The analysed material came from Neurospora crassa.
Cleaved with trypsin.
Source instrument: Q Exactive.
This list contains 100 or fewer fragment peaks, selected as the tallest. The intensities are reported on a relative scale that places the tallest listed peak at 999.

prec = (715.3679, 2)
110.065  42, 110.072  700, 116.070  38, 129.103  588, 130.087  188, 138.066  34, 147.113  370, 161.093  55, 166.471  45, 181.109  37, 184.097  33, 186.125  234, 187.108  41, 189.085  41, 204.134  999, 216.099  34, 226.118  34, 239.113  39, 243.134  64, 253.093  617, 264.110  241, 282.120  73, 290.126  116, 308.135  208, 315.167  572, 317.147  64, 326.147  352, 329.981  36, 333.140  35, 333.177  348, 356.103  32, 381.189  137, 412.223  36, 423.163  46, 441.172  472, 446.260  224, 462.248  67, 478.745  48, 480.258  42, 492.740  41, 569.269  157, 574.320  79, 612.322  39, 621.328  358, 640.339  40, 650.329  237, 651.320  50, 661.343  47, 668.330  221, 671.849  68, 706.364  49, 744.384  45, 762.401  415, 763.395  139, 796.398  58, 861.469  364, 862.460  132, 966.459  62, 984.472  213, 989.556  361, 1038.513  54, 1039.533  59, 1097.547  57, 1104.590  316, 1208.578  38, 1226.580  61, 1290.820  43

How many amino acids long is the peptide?
It has 14 residues.

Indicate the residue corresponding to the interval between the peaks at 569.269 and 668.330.
It works out to 99.061, which fits valine (V) (residue mass 99.068).

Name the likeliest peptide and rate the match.
STHDKVTSGALEGK
Confidence: confident
Runners-up: nothing close

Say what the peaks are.
110.072 imm H, 129.103 y1-H2O, 130.087 y1-NH3, 147.113 y1, 161.093 a2, 186.125 y2-H2O, 187.108 y2-NH3, 189.085 b2, 204.134 y2, 216.099 int(SGA), 239.113 int(TH), 243.134 int(LE), 253.093 int(HD), 308.135 b3-H2O, 315.167 y3-H2O, 317.147 int(TSGA), 326.147 b3, 333.177 y3, 381.189 int(HDK), 423.163 b4-H2O, 441.172 b4, 446.260 y4, 480.258 int(HDKV), 492.740 b10++, 569.269 b5, 574.320 y6, 612.322 y12-H2O++, 621.328 y12++, 640.339 a6, 650.329 b6-H2O, 651.320 b6-NH3, 661.343 y7, 668.330 b6, 671.849 y13++, 706.364 parent-H2O++, 744.384 y8-H2O, 762.401 y8, 861.469 y9, 966.459 b10-H2O, 984.472 b10, 989.556 y10, 1097.547 b11, 1104.590 y11, 1208.578 b12-H2O, 1226.580 b12

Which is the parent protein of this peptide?
Mitochondrial outer membrane protein porin (B7H23.070, P07144), residues 47 to 60.

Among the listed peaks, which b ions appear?
b2, b3, b4, b5, b6, b10, b11 and b12.